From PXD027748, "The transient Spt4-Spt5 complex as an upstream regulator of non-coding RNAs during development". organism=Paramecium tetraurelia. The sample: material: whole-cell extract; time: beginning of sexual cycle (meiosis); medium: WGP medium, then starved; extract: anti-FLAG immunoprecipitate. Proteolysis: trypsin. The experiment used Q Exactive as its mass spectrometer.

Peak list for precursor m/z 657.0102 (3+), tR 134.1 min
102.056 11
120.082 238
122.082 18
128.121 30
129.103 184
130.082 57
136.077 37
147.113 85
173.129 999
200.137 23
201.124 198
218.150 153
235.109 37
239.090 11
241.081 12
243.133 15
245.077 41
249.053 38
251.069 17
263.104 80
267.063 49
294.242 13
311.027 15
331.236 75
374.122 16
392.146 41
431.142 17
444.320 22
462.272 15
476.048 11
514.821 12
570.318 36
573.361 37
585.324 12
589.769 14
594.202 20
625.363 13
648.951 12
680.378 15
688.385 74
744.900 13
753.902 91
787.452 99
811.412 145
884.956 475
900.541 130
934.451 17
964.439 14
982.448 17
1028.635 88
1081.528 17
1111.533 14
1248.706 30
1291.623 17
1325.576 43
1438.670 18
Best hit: SLFDEEGYKIVDEILAK
Est. probability: 99%
Elemental formula: C90H141N19O30 | Bond coverage: 13 of 16 | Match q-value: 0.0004 | Organism: Paramecium tetraurelia | Measured neutral mass: 1968.009 Da
Marked peaks:
imm(E): 102.056
imm(F): 120.082
y1-H2O+: 129.103
imm(Y): 136.077
y1+: 147.113
a2+: 173.129
b2+: 201.124
y2+: 218.150
internal FD-CO: 235.109
internal EI: 243.133
internal DE: 245.077
internal FD: 263.104
y3+: 331.236
internal DEE: 374.122
internal FDE: 392.146
internal DEEG: 431.142
y4+: 444.320
internal GYKI: 462.272
y9++: 514.821
y5+: 573.361
y12-H2O++: 680.378
y6+: 688.385
y13-H2O++: 744.900
y13++: 753.902
y7+: 787.452
y14++: 811.412
y15++: 884.956
y8+: 900.541
y9+: 1028.635
y11+: 1248.706